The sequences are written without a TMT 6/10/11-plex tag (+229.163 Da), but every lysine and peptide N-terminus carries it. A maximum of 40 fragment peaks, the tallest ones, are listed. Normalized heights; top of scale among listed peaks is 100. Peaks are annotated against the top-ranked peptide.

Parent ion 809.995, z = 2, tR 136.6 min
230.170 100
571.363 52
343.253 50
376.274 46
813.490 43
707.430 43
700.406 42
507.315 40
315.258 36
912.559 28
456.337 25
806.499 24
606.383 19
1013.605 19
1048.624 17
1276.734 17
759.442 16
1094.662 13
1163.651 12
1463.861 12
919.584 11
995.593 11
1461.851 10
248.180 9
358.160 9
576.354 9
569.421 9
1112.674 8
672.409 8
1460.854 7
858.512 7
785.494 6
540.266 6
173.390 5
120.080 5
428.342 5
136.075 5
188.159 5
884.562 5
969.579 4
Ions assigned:
tag ion	230.170
b3	571.363
b1	343.253
y1	376.274
b5	813.490
y4	707.430
b4	700.406
y2	507.315
a1	315.258
b6	912.559
b2	456.337
y5	806.499
y3	606.383
b7	1013.605
y7	1048.624
y9	1276.734
b8-H2O	1094.662
y8	1163.651
y6	919.584
b7-H2O	995.593
internal IDE	358.160
b8	1112.674
a4	672.409
a5	785.494
a2	428.342
a6	884.562
Matches: {"IIDELVTVMK": "confident, 99%"}
Theoretical neutral mass: 1617.9781 Da
Cleavages seen: 9 of 9
Protein: Transcription factor HNF-4 homolog (Hnf4, P49866)
Location: 361-370
Observed mass: 1617.975 Da
Order taken from the database: none

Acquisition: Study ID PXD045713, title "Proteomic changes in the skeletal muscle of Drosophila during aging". Species sampled: Drosophila melanogaster. Thoraces (50 per sample) homogenised in 8 M urea, LysC/trypsin digestion, TMT 10-plex labelling, pooled, basic pH reverse-phase fractionation, acidic pH C18 nanoLC-MS/MS on Orbitrap Fusion, data-dependent HCD. Proteins were subjected to digestion with trypsin. Instrument used: Orbitrap Fusion. Fragmentation used: HCD.